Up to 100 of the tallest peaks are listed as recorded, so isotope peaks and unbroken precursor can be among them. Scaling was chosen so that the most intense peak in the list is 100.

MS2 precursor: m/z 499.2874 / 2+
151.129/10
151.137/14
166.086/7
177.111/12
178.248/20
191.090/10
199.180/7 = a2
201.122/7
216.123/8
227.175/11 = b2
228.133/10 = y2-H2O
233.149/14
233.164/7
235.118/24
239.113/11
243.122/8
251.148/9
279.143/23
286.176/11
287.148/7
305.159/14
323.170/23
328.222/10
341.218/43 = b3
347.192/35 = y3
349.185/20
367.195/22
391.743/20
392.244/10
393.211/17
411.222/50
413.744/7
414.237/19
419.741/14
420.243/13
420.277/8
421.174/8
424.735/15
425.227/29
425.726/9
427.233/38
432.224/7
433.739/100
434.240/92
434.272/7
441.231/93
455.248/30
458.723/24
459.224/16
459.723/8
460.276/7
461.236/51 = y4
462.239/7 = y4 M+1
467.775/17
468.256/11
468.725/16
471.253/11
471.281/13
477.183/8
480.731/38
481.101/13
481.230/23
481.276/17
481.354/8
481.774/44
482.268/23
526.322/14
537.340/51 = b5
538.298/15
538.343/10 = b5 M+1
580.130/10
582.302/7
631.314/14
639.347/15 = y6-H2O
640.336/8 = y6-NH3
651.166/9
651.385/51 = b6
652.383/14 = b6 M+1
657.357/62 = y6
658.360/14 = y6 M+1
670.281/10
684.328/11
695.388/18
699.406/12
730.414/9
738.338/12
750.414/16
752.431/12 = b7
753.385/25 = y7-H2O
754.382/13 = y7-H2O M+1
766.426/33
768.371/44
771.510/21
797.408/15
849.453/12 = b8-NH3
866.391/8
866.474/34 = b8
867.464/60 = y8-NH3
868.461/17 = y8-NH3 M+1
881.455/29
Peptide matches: {"ILNPVNTNL": 0.99}
Mods: none
Molecular formula: C44H76N12O14
Calculated monoisotopic mass: 996.5604 Da
Matched intensity: 28%
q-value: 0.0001
From protein: Kinesin-like protein KIF13B (KIF13B, Q9NQT8)
Protein's organism: Homo sapiens
Observed mass: 996.560 Da
Order taken from the database: P4-V5

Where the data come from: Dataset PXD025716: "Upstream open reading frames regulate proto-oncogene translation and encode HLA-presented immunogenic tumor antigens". Source species: Homo sapiens. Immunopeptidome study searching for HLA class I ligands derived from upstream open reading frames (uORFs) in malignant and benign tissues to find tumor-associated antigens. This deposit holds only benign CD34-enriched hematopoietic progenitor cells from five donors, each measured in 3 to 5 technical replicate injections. Sample conditions: material: CD34-enriched hematopoietic progenitor cells from mobilized blood; clinical group: benign (no hematological malignancy); extract: HLA class I peptides (W6/32 immunoaffinity); method: nano-LC-MS/MS, Orbitrap Fusion Lumos, CID, positive. No protease was added before measurement. MS2 fragmentation method: CID.